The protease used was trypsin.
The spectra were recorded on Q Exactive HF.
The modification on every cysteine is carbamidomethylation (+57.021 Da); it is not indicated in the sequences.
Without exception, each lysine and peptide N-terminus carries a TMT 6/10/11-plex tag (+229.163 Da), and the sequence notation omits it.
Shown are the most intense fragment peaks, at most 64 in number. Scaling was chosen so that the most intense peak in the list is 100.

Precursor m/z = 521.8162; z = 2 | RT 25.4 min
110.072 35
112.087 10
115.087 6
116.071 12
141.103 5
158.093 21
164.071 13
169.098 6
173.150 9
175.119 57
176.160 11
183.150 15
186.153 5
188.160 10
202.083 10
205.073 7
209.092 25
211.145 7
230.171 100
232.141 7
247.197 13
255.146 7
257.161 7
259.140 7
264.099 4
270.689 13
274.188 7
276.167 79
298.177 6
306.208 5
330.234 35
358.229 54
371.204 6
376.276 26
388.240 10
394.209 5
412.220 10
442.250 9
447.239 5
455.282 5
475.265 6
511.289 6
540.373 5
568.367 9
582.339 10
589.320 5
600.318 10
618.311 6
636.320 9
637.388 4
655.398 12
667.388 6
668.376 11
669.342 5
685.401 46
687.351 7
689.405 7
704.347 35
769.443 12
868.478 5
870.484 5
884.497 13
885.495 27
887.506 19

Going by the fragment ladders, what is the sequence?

A precursor at m/z 521.8162 with charge 2+ means a neutral mass of 1041.618 Da.

y ions read from the C-terminal end; the starting point is water plus a proton (19.018):
y1 175.119: +156.101 = R
y2 274.188: +99.069 = V
y4 475.265: +201.077 = tentatively N + S, order unknown
y6 685.401: +210.136 = tentatively L/I + P, order unknown
The last y ion falls 357.22 short of MH+, which corresponds to Q with the terminal +229.16

Reading from the N-terminal end, the b series starts at a proton (1.007):
b1 358.229: +357.222 = Q with the terminal +229.16
b2 455.282: +97.053 = P
b3 568.367: +113.085 = L/I
b4 655.398: +87.031 = S
b5 769.443: +114.045 = N
End of the b ladder to MH+ - H2O: 255.17 = tentatively R + V, order unknown

Matched peptide: QPISNVR. Calculated mass: 1041.613 Da. The mass differences alone cannot distinguish L from I.

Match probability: 0.99
Assigned peaks:
- y1, 175.12
- y2, 274.19
- y4, 475.27
- y6, 685.40
- b1, 358.23
- b2, 455.28
- b3, 568.37
- b4, 655.40
- b5, 769.44
- y1-NH3, 158.09
- y2-NH3, 257.16
- y3-NH3, 371.20
- y6-H2O, 667.39
- y6-NH3, 668.38
- b4-H2O, 637.39
- a1, 330.23
- a3, 540.37
- int PIS, 298.18
- int PISN, 412.22
- int PISNV, 511.29
- Imm-R-NH3, 112.09
- whole tag, 230.17